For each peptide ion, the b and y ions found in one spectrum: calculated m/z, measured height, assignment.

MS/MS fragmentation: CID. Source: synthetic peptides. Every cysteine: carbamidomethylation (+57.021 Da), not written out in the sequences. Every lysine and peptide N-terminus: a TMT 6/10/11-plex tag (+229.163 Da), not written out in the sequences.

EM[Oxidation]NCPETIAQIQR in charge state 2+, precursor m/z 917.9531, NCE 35
359.2128 333 b1
615.3573 333 y5
780.3218 333 b4
829.4890 666 y7
877.3745 999 b5
1055.5844 999 y9

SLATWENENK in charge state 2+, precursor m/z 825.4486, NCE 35
317.2022 350 b1
376.2757 320 y1
430.2863 609 b2
431.7270 30 y5(2+)
490.3187 579 y2
501.3234 789 b3
524.7667 20 y6(2+)
602.3711 679 b4
619.3613 270 y3
667.3511 20 y9(2+)
733.4042 979 y4
788.4504 330 b5
862.4468 609 y5
917.4930 679 b6
1031.5359 240 b7
1048.5261 889 y6
1149.5737 999 y7
1160.5785 509 b8
1220.6108 669 y8
1274.6215 300 b9
1333.6949 330 y9

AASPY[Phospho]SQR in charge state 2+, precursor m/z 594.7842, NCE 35
175.1190 250 y1
301.2073 539 b1
303.1775 80 y2
317.1233 20 y4(2+)
365.6496 30 y5(2+)
372.2444 719 b2
390.2096 150 y3
409.1656 30 y6(2+)
444.6842 70 y7(2+)
459.2765 999 b3
556.3292 729 b4
633.2392 60 y4
730.2920 989 y5
799.3589 410 b5
817.3240 779 y6
886.3909 120 b6
888.3611 490 y7
1014.4495 589 b7

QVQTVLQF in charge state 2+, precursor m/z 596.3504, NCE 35
294.1448 169 y2
407.2289 311 y3
457.2972 195 b2
506.2973 65 y4
585.3558 104 b3
607.3450 26 y5
686.4034 91 b4
735.4036 26 y6
785.4719 999 b5
898.5559 467 b6
1026.6145 26 b7

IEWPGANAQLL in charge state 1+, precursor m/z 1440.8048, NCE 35
444.2816 30 y4
472.2969 230 b2
658.3762 509 b3
755.4290 40 b4
783.4359 589 y8
812.4504 100 b5
883.4875 250 b6
969.5153 350 y9
997.5305 370 b7
1068.5675 350 b8
1098.5579 30 y10
1196.6261 829 b9
1309.7102 999 b10

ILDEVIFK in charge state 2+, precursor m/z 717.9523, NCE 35
343.2543 410 b1
376.2757 180 y1
456.3383 230 b2
490.2867 30 y6(2+)
523.3442 440 y2
546.8287 60 y7(2+)
571.3653 999 b3
636.4282 350 y3
700.4079 709 b4
735.4966 180 y4
799.4763 350 b5
864.5392 719 y5
912.5604 270 b6
979.5662 240 y6
1059.6288 110 b7
1092.6503 390 y7

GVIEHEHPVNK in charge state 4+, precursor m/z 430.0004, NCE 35
343.7236 558 y4(2+)
344.5206 46 b7(3+)
363.8716 139 y7(3+)
376.2757 186 y1
376.8715 93 b8(3+)
383.2265 93 b5(2+)
386.2601 139 b2
409.8943 372 b9(3+)
412.2530 116 y5(2+)
447.7478 209 b6(2+)
476.7743 46 y6(2+)
477.6033 23 y10(3+)
490.3187 999 y2
499.3441 116 b3
516.2772 767 b7(2+)
545.3038 186 y7(2+)
564.8036 46 b8(2+)
589.3871 46 y3
609.8251 46 y8(2+)
614.3378 46 b9(2+)
628.3867 93 b4
686.4398 46 y4
894.4882 46 b6

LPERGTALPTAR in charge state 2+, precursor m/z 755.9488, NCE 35
246.1561 10 y2
314.6925 10 y6(2+)
343.2543 350 b1
440.3070 30 b2
444.2565 100 y4
471.7776 110 y9(2+)
477.7821 10 b7(2+)
534.3242 80 b8(2+)
557.3406 60 y5
569.3496 230 b3
582.8505 40 b9(2+)
584.8253 220 y11(2+)
628.3777 50 y6
633.3744 120 b10(2+)
668.8929 220 b11(2+)
725.4507 999 b4
729.4254 90 y7
782.4722 140 b5
786.4468 310 y8
883.5199 30 b6
942.5479 140 y9
954.5570 70 b7
1067.6411 240 b8
1168.6433 70 y11
1265.7415 60 b10
1336.7786 260 b11

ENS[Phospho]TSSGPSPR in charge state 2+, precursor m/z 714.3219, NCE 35
257.1426 30 y5(2+)
272.1717 829 y2
300.6586 80 y6(2+)
344.1747 40 y7(2+)
359.2128 240 b1
456.2565 260 y4
473.2557 210 b2
478.1977 70 y9(2+)
513.2780 569 y5
600.3100 579 y6
640.2541 130 b3
687.3420 839 y7
741.3018 10 b4
788.3897 999 y8
828.3338 30 b5
915.3658 50 b6
955.3881 100 y9
972.3873 160 b7
1069.4401 120 b8
1156.4720 110 b9
1253.5249 110 b10

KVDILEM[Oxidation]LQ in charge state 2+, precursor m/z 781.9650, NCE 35
260.1605 19 y2
407.1959 19 y3
457.8074 55 b4(2+)
514.3494 148 b5(2+)
578.8707 518 b6(2+)
587.4281 55 b1
652.3884 999 b7(2+)
686.4965 37 b2
708.9305 777 b8(2+)
762.4066 55 y6
801.5234 278 b3
914.6075 111 b4
1027.6915 166 b5
1156.7341 185 b6
1303.7695 55 b7
1416.8536 37 b8

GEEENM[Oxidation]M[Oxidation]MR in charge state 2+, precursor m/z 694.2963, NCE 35
287.1917 70 b1
306.1594 90 y2
416.2343 500 b2
453.1948 50 y3
486.6828 20 y7(2+)
545.2769 659 b3
551.2041 30 y8(2+)
600.2302 170 y4
674.3195 999 b4
714.2732 340 y5
788.3624 280 b5
843.3157 280 y6
935.3978 210 b6
972.3583 190 y7
1082.4332 130 b7
1101.4010 50 y8
1213.4736 140 b8

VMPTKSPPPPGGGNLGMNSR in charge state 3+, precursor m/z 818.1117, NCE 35
329.2386 240 b1
376.1939 250 y3
396.1951 10 y7(2+)
424.7058 90 y8(2+)
460.2791 240 b2
481.7273 40 y10(2+)
507.2344 30 y4
508.3224 230 b5(2+)
530.2537 130 y11(2+)
551.8384 629 b6(2+)
557.3318 40 b3
564.2559 60 y5
578.7800 470 y12(2+)
648.8911 120 b8(2+)
658.3796 100 b4
675.8328 579 y14(2+)
677.3399 829 y6
697.4175 100 b9(2+)
719.3488 90 y15(2+)
745.9439 120 b10(2+)
774.4547 290 b11(2+)
791.3829 999 y7
802.9654 150 b12(2+)
831.4761 70 b13(2+)
848.4043 100 y8
888.4976 190 b14(2+)
897.9777 50 y16(2+)
905.4258 100 y9
945.0396 60 b15(2+)
948.5016 80 y17(2+)
962.4473 120 y10
973.5504 80 b16(2+)
997.0280 30 y18(2+)
1015.6375 150 b5
1039.0706 80 b17(2+)
1059.5000 320 y11
1062.5482 410 y19(2+)
1096.0920 60 b18(2+)
1102.6694 589 b6
1139.6080 270 b19(2+)
1156.5527 430 y12
1199.7223 10 b7
1253.6056 360 y13
1350.6583 340 y14
1437.6903 70 y15